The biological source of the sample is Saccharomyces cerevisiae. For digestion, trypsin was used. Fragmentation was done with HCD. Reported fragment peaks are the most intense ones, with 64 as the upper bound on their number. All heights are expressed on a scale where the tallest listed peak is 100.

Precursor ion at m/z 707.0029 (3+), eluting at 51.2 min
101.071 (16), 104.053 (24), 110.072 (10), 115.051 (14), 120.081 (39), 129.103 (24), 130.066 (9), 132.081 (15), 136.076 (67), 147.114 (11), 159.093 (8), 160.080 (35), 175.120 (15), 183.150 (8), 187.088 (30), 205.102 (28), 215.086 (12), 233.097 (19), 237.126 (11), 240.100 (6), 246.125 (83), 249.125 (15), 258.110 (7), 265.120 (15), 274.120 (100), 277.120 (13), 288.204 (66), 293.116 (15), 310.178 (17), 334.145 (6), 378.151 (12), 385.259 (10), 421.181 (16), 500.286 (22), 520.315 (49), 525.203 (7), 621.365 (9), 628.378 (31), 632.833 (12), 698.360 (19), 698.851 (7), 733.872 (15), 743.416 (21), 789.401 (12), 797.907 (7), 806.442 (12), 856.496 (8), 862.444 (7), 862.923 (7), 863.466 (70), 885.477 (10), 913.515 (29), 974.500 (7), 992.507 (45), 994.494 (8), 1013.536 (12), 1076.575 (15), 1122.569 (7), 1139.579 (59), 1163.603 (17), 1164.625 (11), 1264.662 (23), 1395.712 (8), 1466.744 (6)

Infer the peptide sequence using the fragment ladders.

The 3+ precursor ion, m/z 707.0029, has neutral mass 2117.987 Da.

The y series goes from the C-terminus, and its starting value is water plus a proton (19.018):
y1 175.120: +156.102 = R
y2 288.204: +113.084 = L/I
y4 500.286: +212.082 = possibly D + P (order not shown)
y5 628.378: +128.092 = K
y6 743.416: +115.038 = D
y7 856.496: +113.080 = L/I
y8 913.515: +57.019 = G
y9 1076.575: +163.060 = Y
y10 1163.603: +87.028 = S
y11 1264.662: +101.059 = T
y12 1395.712: +131.050 = M
y13 1466.744: +71.032 = A
Difference between MH+ and the last y ion: 652.25 = a gap, not read here

The b series goes from the N-terminus, and its starting value is a proton (1.007):
b2 233.097: +232.090 = possibly M + T (order not shown)
b4 525.203: +292.106 = possibly E + Y (order not shown)

Joining the ladders at b 525.203 and y 1466.744: 128.05 = Q

The steps fix (232.090 Da)(292.106 Da)QAMTSYGLDK(212.082 Da)LR, where a mass stands for residues that they leave open. Mass does not tell L from I, so L stands for either.

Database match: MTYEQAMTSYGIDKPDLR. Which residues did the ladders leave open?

232.090 Da is MT, whose residues add up to 232.088.
292.106 Da is YE, whose residues add up to 292.106.
212.082 Da is PD, whose residues add up to 212.080.
The whole peptide comes to 2117.976 Da, against 2117.987 measured.

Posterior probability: 99%
Peak labels:
ion	m/z
y_1 +R	175.120
y_2 +L	288.204
y_4 +PD	500.286
y_5 +K	628.378
y_6 +D	743.416
y_7 +I	856.496
y_8 +G	913.515
y_9 +Y	1076.575
y_10 +S	1163.603
y_11 +T	1264.662
y_11++	632.833
y_12 +M	1395.712
y_12++	698.360
y_13 +A	1466.744
y_13++	733.872
y_14++ +Q	797.907
y_17++ +TYE	994.494
b_2 +MT	233.097
b_4 +YE	525.203
y_14-NH3++	789.401
b_2-H2O	215.086
b_3-H2O	378.151
a_2	205.102
imm Q	101.071
imm M	104.053
imm Y	136.076
Apparently also in the isolation window: SWFEGGQTPIYK (2+, m/z 706.85): y_1 147.114, b_2 274.120, y_2 310.178, y_4 520.315, y_5 621.365, y_7 806.442, y_8 863.466, y_9 992.507, y_10 1139.579